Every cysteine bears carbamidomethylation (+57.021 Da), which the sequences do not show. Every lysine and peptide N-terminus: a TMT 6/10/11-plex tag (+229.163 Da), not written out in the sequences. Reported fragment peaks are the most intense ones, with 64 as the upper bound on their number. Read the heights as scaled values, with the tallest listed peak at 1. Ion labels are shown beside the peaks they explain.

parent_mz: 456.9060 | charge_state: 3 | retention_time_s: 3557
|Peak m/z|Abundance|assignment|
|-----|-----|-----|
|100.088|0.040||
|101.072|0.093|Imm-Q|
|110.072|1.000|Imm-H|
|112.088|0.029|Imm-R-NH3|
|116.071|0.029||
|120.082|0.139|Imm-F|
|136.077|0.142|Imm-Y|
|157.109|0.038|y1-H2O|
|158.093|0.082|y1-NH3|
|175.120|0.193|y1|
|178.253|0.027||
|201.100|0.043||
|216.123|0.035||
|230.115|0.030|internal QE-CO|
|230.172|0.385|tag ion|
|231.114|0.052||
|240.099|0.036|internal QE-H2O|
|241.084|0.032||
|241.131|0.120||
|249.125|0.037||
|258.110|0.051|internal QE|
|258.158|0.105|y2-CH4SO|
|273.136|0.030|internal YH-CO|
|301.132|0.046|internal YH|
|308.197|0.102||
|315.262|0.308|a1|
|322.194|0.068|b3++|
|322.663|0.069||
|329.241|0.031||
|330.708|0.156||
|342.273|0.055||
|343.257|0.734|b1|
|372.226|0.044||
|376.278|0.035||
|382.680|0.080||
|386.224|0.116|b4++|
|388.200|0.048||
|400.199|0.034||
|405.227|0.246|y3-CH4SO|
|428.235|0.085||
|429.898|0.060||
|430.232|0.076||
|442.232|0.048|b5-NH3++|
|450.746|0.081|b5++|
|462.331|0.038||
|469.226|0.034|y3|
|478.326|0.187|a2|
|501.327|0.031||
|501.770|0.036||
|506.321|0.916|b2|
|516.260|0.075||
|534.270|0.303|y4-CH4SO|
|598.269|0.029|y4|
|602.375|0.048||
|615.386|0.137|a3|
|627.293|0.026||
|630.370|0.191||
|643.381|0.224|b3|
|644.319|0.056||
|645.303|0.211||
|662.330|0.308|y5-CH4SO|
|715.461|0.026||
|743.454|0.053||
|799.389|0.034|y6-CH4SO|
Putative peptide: IYHQEFM[+15.9949]R
Est. probability: 0.98
Also possible: none close
PTMs: oxidation on M7
Molecular formula: C59[13C]4H94N15[15N]O16S
Mass error: +7.5 ppm
Matched intensity: 75%
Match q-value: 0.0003
Species: Desulfitobacterium hafniense
Precursor neutral mass: 1367.696 Da

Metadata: Species sampled: Desulfitobacterium hafniense DCB-2. The sample: strain: DCB-2; material: cells; extract: OFF-Gel peptide fraction; fraction: 09. The proteins had been digested by trypsin. MS/MS on Orbitrap Fusion Lumos, fragmentation by HCD.